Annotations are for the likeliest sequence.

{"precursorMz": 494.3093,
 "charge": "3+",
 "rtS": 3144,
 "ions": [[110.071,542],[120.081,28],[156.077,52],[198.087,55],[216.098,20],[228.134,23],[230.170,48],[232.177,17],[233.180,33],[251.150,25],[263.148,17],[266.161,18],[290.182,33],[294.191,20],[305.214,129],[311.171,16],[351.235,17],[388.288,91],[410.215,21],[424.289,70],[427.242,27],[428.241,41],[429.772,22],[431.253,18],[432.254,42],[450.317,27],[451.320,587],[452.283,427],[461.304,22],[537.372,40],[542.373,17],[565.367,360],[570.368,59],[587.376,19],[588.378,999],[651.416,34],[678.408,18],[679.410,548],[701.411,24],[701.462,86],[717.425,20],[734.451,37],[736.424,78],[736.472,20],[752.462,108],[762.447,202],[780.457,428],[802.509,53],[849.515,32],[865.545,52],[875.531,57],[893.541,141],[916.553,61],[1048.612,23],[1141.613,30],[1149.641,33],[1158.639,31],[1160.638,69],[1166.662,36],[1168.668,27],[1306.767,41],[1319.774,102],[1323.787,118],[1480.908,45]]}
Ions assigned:
451.320 y1
588.378 y2
701.462 y3
351.235 y3++
802.509 y4
916.553 y5
452.283 b1
565.367 b2
679.410 b3
780.457 b4
893.541 b5
570.368 y2-H2O
762.447 b4-H2O
875.531 b5-H2O
424.289 a1
537.372 a2
651.416 a3
752.462 a4
865.545 a5
1480.908 precursor
198.087 int(NT-H2O)
216.098 int(NT)
228.134 int(IN)
251.150 int(LH)
110.071 Imm-H
120.081 Imm-F
305.214 cleaved tag
Putative peptide: (tmtpro)-FINTLHK(tmtpro), probability 0.99
Elemental formula: C57[13C]14H115N13[15N]4O16
Calculated mass: 1479.9059 Da
Precursor error: +0.1 ppm
Intensity explained: 79%
Bonds covered: 6 of 6
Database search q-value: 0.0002
Protein match: Solute carrier family 15 member 2 (Slc15a2, Q63424)
Protein positions: 519-525
Residues whose order the peaks leave open: none

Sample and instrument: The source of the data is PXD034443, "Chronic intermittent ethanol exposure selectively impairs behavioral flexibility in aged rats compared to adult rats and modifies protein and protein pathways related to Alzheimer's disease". Derived from Rattus norvegicus. Sample conditions: material: hippocampus; time: aged (70 weeks old at start); tmt mix: ethanol gavage and water gavage rats; fraction: 22. Digestion enzyme: trypsin. The experiment used Q Exactive HF as its mass spectrometer.